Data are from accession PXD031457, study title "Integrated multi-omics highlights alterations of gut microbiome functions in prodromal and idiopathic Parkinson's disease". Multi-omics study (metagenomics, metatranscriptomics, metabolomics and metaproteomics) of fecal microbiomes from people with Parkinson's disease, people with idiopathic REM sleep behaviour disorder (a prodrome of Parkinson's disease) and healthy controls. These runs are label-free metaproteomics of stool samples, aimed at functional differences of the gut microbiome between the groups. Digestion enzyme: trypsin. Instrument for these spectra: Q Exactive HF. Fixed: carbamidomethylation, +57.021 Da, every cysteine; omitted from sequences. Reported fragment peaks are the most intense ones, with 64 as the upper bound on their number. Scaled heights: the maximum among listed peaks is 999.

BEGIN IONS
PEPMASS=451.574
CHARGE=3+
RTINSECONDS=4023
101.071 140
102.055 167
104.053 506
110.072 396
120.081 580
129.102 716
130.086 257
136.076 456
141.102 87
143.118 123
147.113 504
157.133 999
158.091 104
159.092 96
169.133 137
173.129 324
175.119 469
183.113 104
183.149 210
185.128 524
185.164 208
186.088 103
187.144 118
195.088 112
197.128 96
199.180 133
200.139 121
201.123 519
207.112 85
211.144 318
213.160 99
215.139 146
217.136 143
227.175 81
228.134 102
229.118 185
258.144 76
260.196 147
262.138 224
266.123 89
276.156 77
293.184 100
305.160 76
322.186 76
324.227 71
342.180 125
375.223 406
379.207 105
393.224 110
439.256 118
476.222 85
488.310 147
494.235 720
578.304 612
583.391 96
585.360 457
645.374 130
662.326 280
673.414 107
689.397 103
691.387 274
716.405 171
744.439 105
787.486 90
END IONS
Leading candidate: HGALDPAIGQAFR - firm, 99%
PTMs: none | Formula: C60H93N19O17 | Calculated monoisotopic mass: 1351.6997 Da | Explained intensity: 29% | Bond coverage: 9 of 12 | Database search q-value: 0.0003 | Precursor neutral mass: 1351.700 Da | Order not shown by the fragments: H1-G2, P6-A7, G9-Q10
Annotated peaks: 101.071 Q immonium, 110.072 H immonium, 120.081 F immonium, 158.091 y1-NH3+, 175.119 y1+, 195.088 b2+, 266.123 b3+, 305.160 y2-NH3+, 322.186 y2+, 379.207 b4+, 393.224 y3+, 476.222 b5-H2O+, 494.235 b5+, 578.304 y5+, 662.326 b7+, 691.387 y6+